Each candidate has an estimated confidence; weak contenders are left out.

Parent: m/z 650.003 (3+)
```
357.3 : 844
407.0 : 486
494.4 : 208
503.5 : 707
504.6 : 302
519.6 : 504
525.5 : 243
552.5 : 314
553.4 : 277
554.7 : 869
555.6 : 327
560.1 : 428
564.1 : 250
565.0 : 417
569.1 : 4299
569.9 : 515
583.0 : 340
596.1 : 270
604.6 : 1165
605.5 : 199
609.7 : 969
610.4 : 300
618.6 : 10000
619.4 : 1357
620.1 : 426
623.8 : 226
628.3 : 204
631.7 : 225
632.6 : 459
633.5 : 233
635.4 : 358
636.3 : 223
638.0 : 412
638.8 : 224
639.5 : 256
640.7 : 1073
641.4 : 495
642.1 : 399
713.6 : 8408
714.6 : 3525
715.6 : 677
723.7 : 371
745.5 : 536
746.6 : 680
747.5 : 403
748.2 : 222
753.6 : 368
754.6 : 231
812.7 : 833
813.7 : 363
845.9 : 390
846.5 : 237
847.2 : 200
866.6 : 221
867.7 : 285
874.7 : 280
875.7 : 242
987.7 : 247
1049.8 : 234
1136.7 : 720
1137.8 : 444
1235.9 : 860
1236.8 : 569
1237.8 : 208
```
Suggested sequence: AWVQHQGDDVVPIPGTTK
Probability: 0.50
Alternatives: none
Measured neutral mass: 1946.987 Da
Peak labels:
357.3 → b_3
503.5 → y_5
504.6 → y_5 isotope
519.6 → b_9++
569.1 → b_10++
604.6 → b_5-H2O
609.7 → b_11-H2O++
618.6 → b_11++
713.6 → y_7
714.6 → y_7 isotope
812.7 → y_8
813.7 → y_8 isotope
1136.7 → b_10
1137.8 → b_10 isotope
1235.9 → b_11
1236.8 → b_11 isotope

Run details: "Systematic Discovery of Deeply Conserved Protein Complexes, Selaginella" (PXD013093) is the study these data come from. The sample was taken from Selaginella moellendorffii. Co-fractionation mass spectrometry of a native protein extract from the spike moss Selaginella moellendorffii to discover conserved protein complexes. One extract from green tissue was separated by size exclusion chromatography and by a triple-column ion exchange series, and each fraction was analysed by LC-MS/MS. Experimental condition: run type: fraction series; material: green tissue; extract: native protein extract, size exclusion chromatography; fraction: SEC fraction 26. The proteins were cleaved with trypsin. Data were collected on Orbitrap Fusion Lumos. MS2 resolution: low (0.5 m/z tolerance).